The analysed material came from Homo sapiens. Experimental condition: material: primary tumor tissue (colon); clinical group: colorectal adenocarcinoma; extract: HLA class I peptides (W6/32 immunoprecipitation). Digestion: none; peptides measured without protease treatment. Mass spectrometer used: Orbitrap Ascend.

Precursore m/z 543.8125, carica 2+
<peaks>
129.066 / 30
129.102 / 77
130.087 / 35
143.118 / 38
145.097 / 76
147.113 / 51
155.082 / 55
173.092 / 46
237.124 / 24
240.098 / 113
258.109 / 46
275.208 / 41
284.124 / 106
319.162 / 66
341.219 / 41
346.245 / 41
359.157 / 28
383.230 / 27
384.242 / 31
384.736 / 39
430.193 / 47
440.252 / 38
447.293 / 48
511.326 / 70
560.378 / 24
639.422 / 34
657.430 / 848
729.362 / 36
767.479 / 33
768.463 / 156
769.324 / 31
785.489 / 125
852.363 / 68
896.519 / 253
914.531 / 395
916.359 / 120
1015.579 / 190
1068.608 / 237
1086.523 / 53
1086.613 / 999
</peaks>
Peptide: ATEQPLTAKK (confidence 99%)
Modified residues: none; Theoretical neutral mass: 1085.6081 Da; Cleavages seen: 9 of 9; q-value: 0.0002; Species: Homo sapiens; Measured neutral mass: 1085.610 Da
What each peak is: {"129.102": "y1-H2O", "130.087": "y1-NH3", "145.097": "a2", "147.113": "y1", "155.082": "b2-H2O", "173.092": "b2", "240.098": "int EQ-H2O", "258.109": "int EQ", "275.208": "y2", "284.124": "b3-H2O", "346.245": "y3", "359.157": "int TEQ", "383.230": "int PLTA", "384.242": "y7-H2O(2+)", "384.736": "y7-NH3(2+)", "430.193": "b4", "440.252": "int QPLT", "447.293": "y4", "511.326": "int PLTAK", "560.378": "y5", "639.422": "y6-H2O", "657.430": "y6", "767.479": "y7-H2O", "768.463": "y7-NH3", "785.489": "y7", "896.519": "y8-H2O", "914.531": "y8", "1015.579": "y9", "1086.613": "prec"}